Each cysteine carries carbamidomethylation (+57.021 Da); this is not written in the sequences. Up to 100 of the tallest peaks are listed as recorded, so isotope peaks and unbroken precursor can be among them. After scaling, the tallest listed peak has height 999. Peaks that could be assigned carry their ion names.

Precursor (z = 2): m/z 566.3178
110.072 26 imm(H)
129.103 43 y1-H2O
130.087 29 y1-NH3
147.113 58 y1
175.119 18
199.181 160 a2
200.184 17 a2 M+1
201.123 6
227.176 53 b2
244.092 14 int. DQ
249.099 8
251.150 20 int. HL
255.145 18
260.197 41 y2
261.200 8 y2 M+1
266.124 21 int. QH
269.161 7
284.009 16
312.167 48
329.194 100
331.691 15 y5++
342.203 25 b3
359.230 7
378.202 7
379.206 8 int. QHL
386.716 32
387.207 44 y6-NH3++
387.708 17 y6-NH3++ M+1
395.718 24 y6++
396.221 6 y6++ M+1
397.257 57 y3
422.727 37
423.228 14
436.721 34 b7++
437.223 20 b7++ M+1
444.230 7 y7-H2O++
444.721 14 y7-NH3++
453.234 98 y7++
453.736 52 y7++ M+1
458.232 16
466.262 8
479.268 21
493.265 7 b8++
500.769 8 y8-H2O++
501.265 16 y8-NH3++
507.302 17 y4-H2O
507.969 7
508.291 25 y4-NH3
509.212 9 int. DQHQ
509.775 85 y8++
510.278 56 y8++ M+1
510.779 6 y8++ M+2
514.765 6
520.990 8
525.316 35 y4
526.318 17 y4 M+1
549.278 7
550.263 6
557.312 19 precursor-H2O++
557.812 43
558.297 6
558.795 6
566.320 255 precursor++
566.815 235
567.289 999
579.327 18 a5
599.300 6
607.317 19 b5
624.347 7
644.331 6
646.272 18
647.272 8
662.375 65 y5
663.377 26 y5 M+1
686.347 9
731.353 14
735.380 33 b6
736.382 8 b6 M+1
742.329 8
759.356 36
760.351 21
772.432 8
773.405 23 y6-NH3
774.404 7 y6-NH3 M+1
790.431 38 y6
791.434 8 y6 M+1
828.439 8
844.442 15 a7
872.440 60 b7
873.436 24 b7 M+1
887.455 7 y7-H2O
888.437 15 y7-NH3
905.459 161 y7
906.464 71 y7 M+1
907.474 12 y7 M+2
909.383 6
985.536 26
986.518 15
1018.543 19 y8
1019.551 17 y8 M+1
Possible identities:
#1 LLDQHQHLK (near certain, 99%)
Mods: none; Chemical formula: C50H82N16O14; Calculated mass: 1130.6196 Da; Precursor mass error: +1.2 ppm; Protein's organism: Homo sapiens; Residues whose order the peaks leave open: none

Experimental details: The sample was prepared from Homo sapiens. Note that fragmentation was by HCD.